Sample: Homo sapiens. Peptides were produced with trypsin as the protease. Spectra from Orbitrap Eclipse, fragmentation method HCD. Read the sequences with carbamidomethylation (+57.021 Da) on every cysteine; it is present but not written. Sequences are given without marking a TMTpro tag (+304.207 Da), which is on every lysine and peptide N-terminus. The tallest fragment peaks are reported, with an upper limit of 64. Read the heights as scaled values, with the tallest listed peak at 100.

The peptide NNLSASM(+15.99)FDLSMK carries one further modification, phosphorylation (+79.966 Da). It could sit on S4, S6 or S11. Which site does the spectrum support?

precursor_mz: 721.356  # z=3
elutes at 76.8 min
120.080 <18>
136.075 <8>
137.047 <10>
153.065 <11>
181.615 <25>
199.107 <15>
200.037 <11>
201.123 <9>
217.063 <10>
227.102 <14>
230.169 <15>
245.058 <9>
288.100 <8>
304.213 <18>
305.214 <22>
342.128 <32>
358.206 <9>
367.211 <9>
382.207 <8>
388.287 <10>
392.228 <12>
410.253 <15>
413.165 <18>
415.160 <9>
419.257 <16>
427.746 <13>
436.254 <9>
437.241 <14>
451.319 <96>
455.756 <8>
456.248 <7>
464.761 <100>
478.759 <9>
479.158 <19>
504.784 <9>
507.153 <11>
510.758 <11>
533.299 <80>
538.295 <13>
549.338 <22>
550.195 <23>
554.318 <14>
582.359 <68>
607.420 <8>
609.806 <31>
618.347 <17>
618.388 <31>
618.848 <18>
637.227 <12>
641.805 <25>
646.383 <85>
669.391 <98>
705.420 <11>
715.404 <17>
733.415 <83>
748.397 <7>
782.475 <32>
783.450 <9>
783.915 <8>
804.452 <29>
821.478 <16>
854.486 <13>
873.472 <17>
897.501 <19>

The ion evidence from b4 at 733.415 and b5 at 804.452 matches a modified S6 and not a modification on S4. Placement on S6 fits y3 at 669.391, y4 at 782.475 and y5 at 897.501; placement on S11 does not. S6 is the modified position, so the peptide reads NNLSAS(+79.97)M(+15.99)FDLSMK.

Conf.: confident, 99%
Explained peaks: {"120.080": "imm F", "201.123": "internal LS", "305.214": "tag ion", "419.257": "b1", "451.319": "y1", "533.299": "b2", "582.359": "y2", "618.388": "a3", "646.383": "b3", "669.391": "y3", "705.420": "a4", "715.404": "b4-18", "733.415": "b4", "782.475": "y4", "804.452": "b5", "873.472": "b6-98", "897.501": "y5"}